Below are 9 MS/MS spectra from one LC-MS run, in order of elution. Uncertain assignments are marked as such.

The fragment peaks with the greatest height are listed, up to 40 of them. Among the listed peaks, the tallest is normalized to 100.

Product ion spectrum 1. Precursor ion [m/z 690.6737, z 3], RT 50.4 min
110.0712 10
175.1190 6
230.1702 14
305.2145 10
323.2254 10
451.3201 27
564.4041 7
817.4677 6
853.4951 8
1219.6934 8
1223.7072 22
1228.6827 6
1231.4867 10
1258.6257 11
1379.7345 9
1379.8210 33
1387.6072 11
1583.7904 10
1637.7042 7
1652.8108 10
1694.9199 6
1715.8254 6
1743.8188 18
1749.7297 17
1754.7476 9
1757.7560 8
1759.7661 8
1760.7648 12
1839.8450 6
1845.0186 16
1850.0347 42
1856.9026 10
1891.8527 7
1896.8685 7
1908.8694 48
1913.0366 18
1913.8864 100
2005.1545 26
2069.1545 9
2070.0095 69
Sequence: [+304.2071]-GEWQSETQDTMK[+304.2071] and a sodium ion in place of a proton (+21.982 Da), position not fixed by the fragments [0.35]
Ion assignments:
110.0712 10 unassigned
175.1190 6 unassigned
230.1702 14 unassigned
305.2145 10 intact tag
323.2254 10 unassigned
451.3201 27 y1
564.4041 7 unassigned
817.4677 6 unassigned
853.4951 8 unassigned
1219.6934 8 unassigned
1223.7072 22 unassigned
1228.6827 6 unassigned
1231.4867 10 unassigned
1258.6257 11 unassigned
1379.7345 9 unassigned
1379.8210 33 unassigned
1387.6072 11 b9
1583.7904 10 unassigned
1637.7042 7 unassigned
1652.8108 10 unassigned
1694.9199 6 unassigned
1715.8254 6 unassigned
1743.8188 18 unassigned
1749.7297 17 unassigned
1754.7476 9 unassigned
1757.7560 8 unassigned
1759.7661 8 unassigned
1760.7648 12 unassigned
1839.8450 6 unassigned
1845.0186 16 unassigned
1850.0347 42 unassigned
1856.9026 10 unassigned
1891.8527 7 unassigned
1896.8685 7 unassigned
1908.8694 48 unassigned
1913.0366 18 unassigned
1913.8864 100 unassigned
2005.1545 26 unassigned
2069.1545 9 unassigned
2070.0095 69 precursor

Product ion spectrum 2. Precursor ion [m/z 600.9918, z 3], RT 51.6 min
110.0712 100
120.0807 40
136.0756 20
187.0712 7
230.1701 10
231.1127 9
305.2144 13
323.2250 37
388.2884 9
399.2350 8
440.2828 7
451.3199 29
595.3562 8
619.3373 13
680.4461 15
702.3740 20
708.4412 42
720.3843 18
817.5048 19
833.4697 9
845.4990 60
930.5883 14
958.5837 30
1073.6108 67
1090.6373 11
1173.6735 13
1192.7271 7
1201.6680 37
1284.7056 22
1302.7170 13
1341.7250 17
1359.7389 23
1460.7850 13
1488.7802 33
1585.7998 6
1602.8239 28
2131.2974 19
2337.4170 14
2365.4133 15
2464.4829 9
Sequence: [+304.2071]-DAQTLYDAGE[-18.0106]K[+304.2071] [0.20] or [+304.2071]-DAQTLYD[-18.0106]AGEK[+304.2071] [0.20]
Localization is not certain.
Ion assignments under the best match:
110.0712 100 unassigned
120.0807 40 unassigned
136.0756 20 imm Y
187.0712 7 unassigned
230.1701 10 unassigned
231.1127 9 unassigned
305.2144 13 intact tag
323.2250 37 unassigned
388.2884 9 unassigned
399.2350 8 unassigned
440.2828 7 unassigned
451.3199 29 y1
595.3562 8 unassigned
619.3373 13 b3
680.4461 15 unassigned
702.3740 20 b4-H2O
708.4412 42 unassigned
720.3843 18 b4
817.5048 19 unassigned
833.4697 9 b5
845.4990 60 unassigned
930.5883 14 unassigned
958.5837 30 unassigned
1073.6108 67 unassigned
1090.6373 11 unassigned
1173.6735 13 unassigned
1192.7271 7 unassigned
1201.6680 37 unassigned
1284.7056 22 unassigned
1302.7170 13 unassigned
1341.7250 17 unassigned
1359.7389 23 unassigned
1460.7850 13 unassigned
1488.7802 33 unassigned
1585.7998 6 unassigned
1602.8239 28 unassigned
2131.2974 19 unassigned
2337.4170 14 unassigned
2365.4133 15 unassigned
2464.4829 9 unassigned

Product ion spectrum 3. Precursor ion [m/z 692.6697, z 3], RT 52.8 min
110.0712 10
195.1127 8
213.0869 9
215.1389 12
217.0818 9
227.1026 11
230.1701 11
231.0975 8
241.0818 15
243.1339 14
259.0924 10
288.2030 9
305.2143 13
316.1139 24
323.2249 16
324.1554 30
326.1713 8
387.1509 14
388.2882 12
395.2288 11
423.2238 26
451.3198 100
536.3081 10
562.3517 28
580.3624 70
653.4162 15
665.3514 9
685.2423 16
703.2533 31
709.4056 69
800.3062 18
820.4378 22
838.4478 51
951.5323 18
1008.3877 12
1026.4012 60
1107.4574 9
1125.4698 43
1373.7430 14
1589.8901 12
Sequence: TDGQGEDPPEVLEEEK[+304.2071] [0.99]
Error: +0.3 ppm
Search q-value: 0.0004
Ion assignments:
110.0712 10 unassigned
195.1127 8 internal PP
213.0869 9 internal DP
215.1389 12 internal LE-CO
217.0818 9 b2
227.1026 11 internal PE
230.1701 11 unassigned
231.0975 8 internal EE-CO
241.0818 15 internal EE-H2O
243.1339 14 internal LE
259.0924 10 internal EE
288.2030 9 unassigned
305.2143 13 intact tag
316.1139 24 unassigned
323.2249 16 unassigned
324.1554 30 internal PPE
326.1713 8 internal PEV
387.1509 14 unassigned
388.2882 12 unassigned
395.2288 11 unassigned
423.2238 26 internal PPEV
451.3198 100 y1
536.3081 10 internal PPEVL
562.3517 28 y2-H2O
580.3624 70 y2
653.4162 15 unassigned
665.3514 9 internal PPEVLE
685.2423 16 b7-H2O
703.2533 31 b7
709.4056 69 y3
800.3062 18 b8
820.4378 22 y4-H2O
838.4478 51 y4
951.5323 18 y5
1008.3877 12 b10-H2O
1026.4012 60 b10
1107.4574 9 b11-H2O
1125.4698 43 b11
1373.7430 14 y9
1589.8901 12 unassigned

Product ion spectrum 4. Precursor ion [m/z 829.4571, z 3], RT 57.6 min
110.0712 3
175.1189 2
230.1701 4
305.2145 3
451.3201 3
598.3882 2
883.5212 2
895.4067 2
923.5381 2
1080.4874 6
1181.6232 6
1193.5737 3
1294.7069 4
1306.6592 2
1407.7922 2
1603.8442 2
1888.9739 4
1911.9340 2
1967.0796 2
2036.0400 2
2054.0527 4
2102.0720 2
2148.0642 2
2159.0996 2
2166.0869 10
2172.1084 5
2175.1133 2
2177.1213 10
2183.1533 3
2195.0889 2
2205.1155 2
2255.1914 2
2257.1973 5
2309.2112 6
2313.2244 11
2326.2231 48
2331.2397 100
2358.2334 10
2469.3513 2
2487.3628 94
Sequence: [+304.2071]-SEEQLK[+304.2071]EEGVEFK[+304.2071] + a sodium ion in place of a proton (+21.982 Da) (site open) [0.35]
Ion assignments:
110.0712 3 unassigned
175.1189 2 unassigned
230.1701 4 unassigned
305.2145 3 intact tag
451.3201 3 y1
598.3882 2 y2
883.5212 2 y5
895.4067 2 unassigned
923.5381 2 unassigned
1080.4874 6 unassigned
1181.6232 6 unassigned
1193.5737 3 unassigned
1294.7069 4 unassigned
1306.6592 2 unassigned
1407.7922 2 unassigned
1603.8442 2 b8
1888.9739 4 b11
1911.9340 2 unassigned
1967.0796 2 unassigned
2036.0400 2 b12
2054.0527 4 unassigned
2102.0720 2 unassigned
2148.0642 2 unassigned
2159.0996 2 unassigned
2166.0869 10 unassigned
2172.1084 5 unassigned
2175.1133 2 unassigned
2177.1213 10 unassigned
2183.1533 3 unassigned
2195.0889 2 unassigned
2205.1155 2 unassigned
2255.1914 2 unassigned
2257.1973 5 unassigned
2309.2112 6 unassigned
2313.2244 11 unassigned
2326.2231 48 unassigned
2331.2397 100 unassigned
2358.2334 10 unassigned
2469.3513 2 unassigned
2487.3628 94 unassigned

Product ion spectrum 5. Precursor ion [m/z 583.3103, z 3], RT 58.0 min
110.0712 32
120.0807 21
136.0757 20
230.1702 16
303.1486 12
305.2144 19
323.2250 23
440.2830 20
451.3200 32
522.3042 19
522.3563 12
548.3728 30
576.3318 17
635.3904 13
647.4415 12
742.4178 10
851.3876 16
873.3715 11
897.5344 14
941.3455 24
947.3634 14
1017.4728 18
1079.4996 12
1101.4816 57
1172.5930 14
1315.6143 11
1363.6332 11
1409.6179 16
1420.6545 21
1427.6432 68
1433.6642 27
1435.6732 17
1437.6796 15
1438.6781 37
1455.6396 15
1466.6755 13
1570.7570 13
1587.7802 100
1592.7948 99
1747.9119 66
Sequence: [+304.2071]-GVDC[+57.0215]DIDVPK[+304.2071], carrying a sodium ion in place of a proton (+21.982 Da) at an undetermined site [0.90]
Ion assignments:
110.0712 32 unassigned
120.0807 21 unassigned
136.0757 20 unassigned
230.1702 16 unassigned
303.1486 12 unassigned
305.2144 19 intact tag
323.2250 23 unassigned
440.2830 20 unassigned
451.3200 32 y1
522.3042 19 unassigned
522.3563 12 unassigned
548.3728 30 y2
576.3318 17 b3
635.3904 13 unassigned
647.4415 12 y3
742.4178 10 unassigned
851.3876 16 b5
873.3715 11 unassigned
897.5344 14 y5
941.3455 24 unassigned
947.3634 14 unassigned
1017.4728 18 unassigned
1079.4996 12 unassigned
1101.4816 57 b7
1172.5930 14 y7
1315.6143 11 unassigned
1363.6332 11 unassigned
1409.6179 16 unassigned
1420.6545 21 unassigned
1427.6432 68 unassigned
1433.6642 27 unassigned
1435.6732 17 unassigned
1437.6796 15 unassigned
1438.6781 37 unassigned
1455.6396 15 unassigned
1466.6755 13 unassigned
1570.7570 13 unassigned
1587.7802 100 unassigned
1592.7948 99 unassigned
1747.9119 66 precursor

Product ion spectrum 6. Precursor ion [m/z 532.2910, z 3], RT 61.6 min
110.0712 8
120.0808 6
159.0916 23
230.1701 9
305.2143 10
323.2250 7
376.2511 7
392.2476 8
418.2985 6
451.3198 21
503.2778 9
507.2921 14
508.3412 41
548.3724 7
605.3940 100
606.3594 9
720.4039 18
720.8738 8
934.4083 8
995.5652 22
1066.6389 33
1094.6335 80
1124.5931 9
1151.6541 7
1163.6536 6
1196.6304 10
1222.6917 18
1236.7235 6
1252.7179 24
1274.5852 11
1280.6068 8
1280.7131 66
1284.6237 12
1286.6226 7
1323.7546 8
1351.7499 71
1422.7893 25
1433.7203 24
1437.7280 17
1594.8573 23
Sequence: [+304.2071]-ETFDDLPK[+304.2071], carrying a sodium ion in place of a proton (+21.982 Da) at an undetermined site [0.40]
Ion assignments:
110.0712 8 unassigned
120.0808 6 imm F
159.0916 23 unassigned
230.1701 9 unassigned
305.2143 10 intact tag
323.2250 7 unassigned
376.2511 7 unassigned
392.2476 8 unassigned
418.2985 6 unassigned
451.3198 21 y1
503.2778 9 unassigned
507.2921 14 unassigned
508.3412 41 unassigned
548.3724 7 y2
605.3940 100 unassigned
606.3594 9 unassigned
720.4039 18 unassigned
720.8738 8 unassigned
934.4083 8 b5
995.5652 22 unassigned
1066.6389 33 unassigned
1094.6335 80 unassigned
1124.5931 9 unassigned
1151.6541 7 unassigned
1163.6536 6 unassigned
1196.6304 10 unassigned
1222.6917 18 unassigned
1236.7235 6 unassigned
1252.7179 24 unassigned
1274.5852 11 unassigned
1280.6068 8 unassigned
1280.7131 66 unassigned
1284.6237 12 unassigned
1286.6226 7 unassigned
1323.7546 8 unassigned
1351.7499 71 unassigned
1422.7893 25 unassigned
1433.7203 24 unassigned
1437.7280 17 unassigned
1594.8573 23 precursor

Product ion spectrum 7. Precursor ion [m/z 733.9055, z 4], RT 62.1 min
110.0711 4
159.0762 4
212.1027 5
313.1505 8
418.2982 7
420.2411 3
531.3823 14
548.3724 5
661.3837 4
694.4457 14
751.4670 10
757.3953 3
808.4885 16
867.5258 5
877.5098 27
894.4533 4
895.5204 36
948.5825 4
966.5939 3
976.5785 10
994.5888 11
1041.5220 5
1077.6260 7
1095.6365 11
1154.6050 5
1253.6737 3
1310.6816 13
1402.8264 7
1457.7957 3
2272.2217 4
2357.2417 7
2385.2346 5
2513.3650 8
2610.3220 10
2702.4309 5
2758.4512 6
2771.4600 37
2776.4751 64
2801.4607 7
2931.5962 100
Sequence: unidentified

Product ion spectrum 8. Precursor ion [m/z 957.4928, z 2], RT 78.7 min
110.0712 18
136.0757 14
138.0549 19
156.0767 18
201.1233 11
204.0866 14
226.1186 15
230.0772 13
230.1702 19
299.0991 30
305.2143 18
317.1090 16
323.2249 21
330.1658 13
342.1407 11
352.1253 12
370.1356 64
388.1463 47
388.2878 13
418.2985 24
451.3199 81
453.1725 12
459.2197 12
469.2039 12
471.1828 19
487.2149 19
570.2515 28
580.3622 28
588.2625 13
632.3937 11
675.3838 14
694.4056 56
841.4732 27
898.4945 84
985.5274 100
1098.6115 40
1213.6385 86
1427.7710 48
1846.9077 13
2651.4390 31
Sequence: DGGSAVTIDLSGFNEK[+304.2071] [0.99]
Error: +0.4 ppm
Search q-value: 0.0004
Ion assignments:
110.0712 18 unassigned
136.0757 14 unassigned
138.0549 19 unassigned
156.0767 18 unassigned
201.1233 11 internal VT
204.0866 14 unassigned
226.1186 15 unassigned
230.0772 13 b3
230.1702 19 unassigned
299.0991 30 b4-H2O
305.2143 18 intact tag
317.1090 16 b4
323.2249 21 unassigned
330.1658 13 internal TID
342.1407 11 unassigned
352.1253 12 unassigned
370.1356 64 b5-H2O
388.1463 47 b5
388.2878 13 unassigned
418.2985 24 unassigned
451.3199 81 y1
453.1725 12 unassigned
459.2197 12 a6
469.2039 12 b6-H2O
471.1828 19 unassigned
487.2149 19 b6
570.2515 28 b7-H2O
580.3622 28 y2
588.2625 13 b7
632.3937 11 unassigned
675.3838 14 unassigned
694.4056 56 y3
841.4732 27 y4
898.4945 84 y5
985.5274 100 y6
1098.6115 40 y7
1213.6385 86 y8
1427.7710 48 y10
1846.9077 13 unassigned
2651.4390 31 unassigned

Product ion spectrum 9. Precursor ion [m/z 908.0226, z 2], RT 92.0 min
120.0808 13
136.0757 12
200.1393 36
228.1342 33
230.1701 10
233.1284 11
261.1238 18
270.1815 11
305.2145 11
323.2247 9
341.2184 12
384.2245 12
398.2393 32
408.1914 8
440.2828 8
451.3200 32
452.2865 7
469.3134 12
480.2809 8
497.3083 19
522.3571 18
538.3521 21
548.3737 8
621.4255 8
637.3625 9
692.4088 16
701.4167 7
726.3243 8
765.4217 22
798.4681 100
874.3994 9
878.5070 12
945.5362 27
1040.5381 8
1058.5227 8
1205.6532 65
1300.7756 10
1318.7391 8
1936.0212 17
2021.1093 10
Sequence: NIIGVIPYFPYSK[+304.2071] [0.99]
Error: +0.2 ppm
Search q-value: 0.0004
Ion assignments:
120.0808 13 imm F
136.0757 12 imm Y
200.1393 36 a2
228.1342 33 b2
230.1701 10 unassigned
233.1284 11 internal PY-CO
261.1238 18 internal PY
270.1815 11 internal IGV
305.2145 11 intact tag
323.2247 9 unassigned
341.2184 12 b3
384.2245 12 unassigned
398.2393 32 b4
408.1914 8 internal PYF
440.2828 8 unassigned
451.3200 32 y1
452.2865 7 unassigned
469.3134 12 a5
480.2809 8 b5-NH3
497.3083 19 b5
522.3571 18 unassigned
538.3521 21 y2
548.3737 8 unassigned
621.4255 8 unassigned
637.3625 9 unassigned
692.4088 16 unassigned
701.4167 7 y3
726.3243 8 unassigned
765.4217 22 unassigned
798.4681 100 y4
874.3994 9 unassigned
878.5070 12 unassigned
945.5362 27 y5
1040.5381 8 unassigned
1058.5227 8 unassigned
1205.6532 65 y7
1300.7756 10 unassigned
1318.7391 8 y8
1936.0212 17 unassigned
2021.1093 10 unassigned

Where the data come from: The biological source of the sample is Rattus norvegicus. The sample: material: hippocampus; time: young adult (8 weeks old at start); tmt mix: ethanol gavage and water gavage rats; fraction: 17. Proteolysis was carried out with trypsin. Tandem mass spectra were obtained on Q Exactive HF.